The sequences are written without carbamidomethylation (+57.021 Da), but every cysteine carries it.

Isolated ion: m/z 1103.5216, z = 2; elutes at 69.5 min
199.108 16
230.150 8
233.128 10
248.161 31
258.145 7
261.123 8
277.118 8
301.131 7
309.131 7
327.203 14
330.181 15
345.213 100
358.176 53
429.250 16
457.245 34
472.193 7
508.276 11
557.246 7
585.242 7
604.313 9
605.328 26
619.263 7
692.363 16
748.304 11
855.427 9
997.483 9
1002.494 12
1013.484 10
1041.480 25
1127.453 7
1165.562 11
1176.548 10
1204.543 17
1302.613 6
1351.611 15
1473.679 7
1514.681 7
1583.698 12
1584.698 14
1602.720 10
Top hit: (-17.03)-QFVVFEGNHYFYSPYPTK
Chance of being right: 99%
Chemical formula: C109H140N22O28
Matched intensity: 91%
Bond coverage: 13 of 17
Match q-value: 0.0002
From protein: Dolichyl-diphosphooligosaccharide--protein glycosyltransferase subunit 1 (RPN1, P04843)
Order taken from the database: Q1-V3, G7-N8, T17-K18
Fragment matches:
y2 +TK	248.161
y3 +P	345.213
y4 +Y	508.276
y5 +P	605.328
y6 +S	692.363
y7 +Y	855.427
y8 +F	1002.494
y9 +Y	1165.562
y10 +H	1302.613
y12 +GN	1473.679
y13 +E	1602.720
b3 +(-17.03)-QFV	358.176
b4 +V	457.245
b5 +F	604.313
b9	1041.480
b10 +Y	1204.543
b11 +F	1351.611
b12 +Y	1514.681
y2-H2O	230.150
y3-H2O	327.203
b13-H2O	1583.698
a3	330.181
a4	429.250
a9	1013.484
a10	1176.548
internal PT	199.108
internal PY-CO	233.128
internal PY	261.123
internal FE	277.118
internal HY	301.131
internal GNH	309.131
internal GNHY	472.193
b13-H2O isotope	1584.698

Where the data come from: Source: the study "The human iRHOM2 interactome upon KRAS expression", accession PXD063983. The sample is from Homo sapiens. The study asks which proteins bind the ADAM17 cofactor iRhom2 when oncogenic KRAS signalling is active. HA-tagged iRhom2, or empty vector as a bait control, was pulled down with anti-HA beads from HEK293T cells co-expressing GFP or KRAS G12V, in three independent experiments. Experimental condition: material: cells (anti-HA immunoprecipitate); genotype: HA-iRhom2 wild type; treatment: KRAS G12V expression; medium: DMEM high glucose with 10% FBS; extract: anti-HA pull-down, on-bead tryptic digest. Protease for the digest: trypsin. Fragmentation was carried out by HCD, with Q Exactive as the instrument.